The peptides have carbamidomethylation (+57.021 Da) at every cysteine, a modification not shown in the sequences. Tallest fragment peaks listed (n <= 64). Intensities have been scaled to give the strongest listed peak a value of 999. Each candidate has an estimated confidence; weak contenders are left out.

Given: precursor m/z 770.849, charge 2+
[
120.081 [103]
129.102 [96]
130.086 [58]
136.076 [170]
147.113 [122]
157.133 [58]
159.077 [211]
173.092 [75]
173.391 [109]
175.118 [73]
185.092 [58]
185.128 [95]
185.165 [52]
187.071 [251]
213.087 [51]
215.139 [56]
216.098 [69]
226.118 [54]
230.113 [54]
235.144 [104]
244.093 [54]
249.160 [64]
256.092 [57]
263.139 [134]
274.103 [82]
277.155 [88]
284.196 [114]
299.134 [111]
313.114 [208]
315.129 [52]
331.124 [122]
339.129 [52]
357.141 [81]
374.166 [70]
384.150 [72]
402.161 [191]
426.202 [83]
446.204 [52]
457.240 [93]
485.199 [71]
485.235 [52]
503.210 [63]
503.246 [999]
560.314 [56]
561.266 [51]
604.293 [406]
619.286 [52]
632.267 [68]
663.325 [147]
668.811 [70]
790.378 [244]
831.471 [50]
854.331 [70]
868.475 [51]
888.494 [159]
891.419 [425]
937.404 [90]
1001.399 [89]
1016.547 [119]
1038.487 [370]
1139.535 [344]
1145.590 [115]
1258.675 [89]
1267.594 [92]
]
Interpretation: DASGATFTWTPS(+27.99)SGK (weak, 45%); alternatively DASGATFTWTPSS(+27.99)GK (weak, 45%)
Too few site-determining ions to place the modification firmly.
Measured neutral mass: 1539.683 Da
Assigned peaks (first sequence): 503.246 (y5), 891.419 (y8), 604.293 (y6), 1038.487 (y9), 1139.535 (y10), 187.071 (b2), 790.378 (y7), 159.077 (a2), 313.114 (b4-H2O), 402.161 (b5), 147.113 (y1), 331.124 (b4), 120.081 (imm F), 129.102 (y1-H2O), 1267.594 (y12), 937.404 (b9), 274.103 (b3), 357.141 (internal-PS(+27.99)SG), 173.092 (internal-AT), 384.150 (b5-H2O), 485.199 (b6-H2O), 374.166 (a5), 668.811 (y13-H2O 2+), 216.098 (internal-ASG), 632.267 (b7-H2O), 503.210 (b6), 130.086 (y1-NH3), 185.092 (internal-PS(+27.99)-CO), 256.092 (b3-H2O), 230.113 (internal-GAT), 485.235 (y5-H2O), 213.087 (internal-PS(+27.99)), 561.266 (y10-H2O 2+)

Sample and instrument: The sample: organism: human gut microbiota; material: fecal microbes (stool). Digest: trypsin. These are HCD spectra acquired on Orbitrap Fusion.